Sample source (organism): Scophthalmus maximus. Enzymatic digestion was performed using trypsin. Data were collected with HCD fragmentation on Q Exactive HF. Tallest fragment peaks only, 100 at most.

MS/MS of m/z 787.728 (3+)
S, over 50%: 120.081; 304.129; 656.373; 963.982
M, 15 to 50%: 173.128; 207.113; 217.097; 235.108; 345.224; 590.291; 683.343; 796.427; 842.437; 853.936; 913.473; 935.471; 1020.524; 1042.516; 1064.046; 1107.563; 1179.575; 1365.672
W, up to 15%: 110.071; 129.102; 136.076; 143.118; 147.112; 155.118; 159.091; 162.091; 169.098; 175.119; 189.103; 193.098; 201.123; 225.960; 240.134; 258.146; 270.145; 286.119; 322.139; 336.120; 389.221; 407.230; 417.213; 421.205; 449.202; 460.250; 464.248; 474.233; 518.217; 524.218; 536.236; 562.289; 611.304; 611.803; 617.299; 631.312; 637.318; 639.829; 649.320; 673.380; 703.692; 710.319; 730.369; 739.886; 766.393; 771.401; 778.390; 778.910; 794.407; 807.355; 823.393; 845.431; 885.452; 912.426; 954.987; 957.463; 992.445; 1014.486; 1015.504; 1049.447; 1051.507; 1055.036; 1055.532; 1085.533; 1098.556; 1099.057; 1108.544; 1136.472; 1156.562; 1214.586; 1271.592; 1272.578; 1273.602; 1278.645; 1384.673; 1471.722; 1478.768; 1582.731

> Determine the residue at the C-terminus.
The residue is arginine (R).

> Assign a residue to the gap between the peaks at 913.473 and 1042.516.
The distance between the peaks is 129.043, which fits the residue mass of glutamate (E), 129.043.

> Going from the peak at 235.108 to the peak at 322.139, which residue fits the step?
The match is serine (S): gap 87.031, residue mass 87.032.

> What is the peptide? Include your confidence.
FSSLGYDLLSVHEAADPVDAVR (very strong, 99%)

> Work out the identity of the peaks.
110.071	imm(H)
120.081	imm(F)
136.076	imm(Y)
173.128	int(SL-CO)
175.119	y1
201.123	int(SL)
207.113	a2
217.097	b2-H2O
235.108	b2
240.134	int(SLG-H2O)
258.146	int(SLG)
304.129	b3-H2O
322.139	b3
336.120	int(GYD)
345.224	y3
417.213	b4-H2O
421.205	int(SLGY)
449.202	int(LGYD)
460.250	y4
474.233	b5-H2O
590.291	y11++
631.312	y12-NH3++
639.829	y12++
656.373	y6
683.343	y13++
739.886	y14++
771.401	y7
796.427	y15++
842.437	y8
845.431	y16-NH3++
853.936	y16++
913.473	y9
935.471	y17++
963.982	y18++
1020.524	y19++
1042.516	y10
1055.036	y20-H2O++
1055.532	y20-NH3++
1064.046	y20++
1098.556	y21-H2O++
1099.057	y21-H2O++ isotope
1107.563	y21++
1179.575	y11
1278.645	y12
1365.672	y13
1478.768	y14

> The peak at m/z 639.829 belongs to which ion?
Identity of m/z 639.829: y12++ - the last 12 residues (VHEAADPVDAVR), charge 2+.

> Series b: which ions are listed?
b2 and b3.

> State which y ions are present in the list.
y1, y3, y4, y6, y7, y8, y9, y10, y11, y12, y13, y14, y15, y16, y17, y18, y19, y20 and y21.